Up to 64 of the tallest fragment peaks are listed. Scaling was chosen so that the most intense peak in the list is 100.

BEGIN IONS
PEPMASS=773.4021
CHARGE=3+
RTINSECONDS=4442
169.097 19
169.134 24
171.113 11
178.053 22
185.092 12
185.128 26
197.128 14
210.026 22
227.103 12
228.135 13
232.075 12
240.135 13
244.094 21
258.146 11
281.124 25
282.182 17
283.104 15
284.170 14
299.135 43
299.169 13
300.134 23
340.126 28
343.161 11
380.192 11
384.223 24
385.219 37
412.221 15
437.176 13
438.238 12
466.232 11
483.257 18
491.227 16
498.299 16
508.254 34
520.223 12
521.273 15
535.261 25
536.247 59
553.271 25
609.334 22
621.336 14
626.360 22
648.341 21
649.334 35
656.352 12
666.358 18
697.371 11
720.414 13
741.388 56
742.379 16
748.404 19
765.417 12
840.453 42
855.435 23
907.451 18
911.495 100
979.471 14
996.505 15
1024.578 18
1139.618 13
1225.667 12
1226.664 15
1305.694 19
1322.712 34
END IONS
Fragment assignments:
284.17  y2 +EK[Label:13C(6)15N(2)]
385.22  y3 +T
498.30  y4 +L
626.36  y5 +Q
741.39  y6 +D
840.45  y7 +V
911.50  y8 +A
1024.58  y9 +I
1225.67  y11 +SN
1322.71  y12 +P
697.37  y13(2+) +A
300.13  b3 +QGN
553.27  b6 +GPV
666.36  b7 +L
765.42  b8 +V
996.51  b10 +C[Carbamidomethyl]A
609.33  y5-NH3
412.22  y7-NH3(2+)
1305.69  y12-NH3
283.10  b3-NH3
340.13  b4-NH3
437.18  b5-NH3
535.26  b6-H2O
536.25  b6-NH3
648.34  b7-H2O
649.33  b7-NH3
748.40  b8-NH3
907.45  b9-H2O
979.47  b10-NH3
169.10  internal AP
169.13  internal PV-CO
171.11  internal AV
185.09  internal PS
185.13  internal IA
197.13  internal PV
228.14  internal NI
232.08  internal C[Carbamidomethyl]A
244.09  internal DQ
281.12  internal PSN-H2O
299.14  internal PSN
343.16  internal VDQ
483.26  internal PSNIA
1226.66  y11 13C
Proposed peptide: QGNGPVLVC[Carbamidomethyl]APSNIAVDQLTEK[Label:13C(6)15N(2)] [99%]
Mods: carbamidomethylation on C9 and a heavy SILAC label on K22; Elemental formula: C92[13C]6H164N26[15N]2O34S; Calculated mass: 2317.1827 Da; Mass error: +0.7 ppm; Intensity explained: 75%; Backbone bonds with an ion: 15 of 21; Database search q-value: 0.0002; Taxon: Homo sapiens; Neutral mass: 2317.184 Da

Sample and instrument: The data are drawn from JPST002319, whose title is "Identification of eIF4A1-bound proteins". The origin of the sample is Homo sapiens. Conditions of this sample: strain: HEK293; material: cells; extract: streptavidin pulldown; silac mix: light naive cells vs heavy SBP-tagged eIF4A1-expressing cells. Digestion of the proteins employed trypsin. Instrument for these spectra: Q Exactive.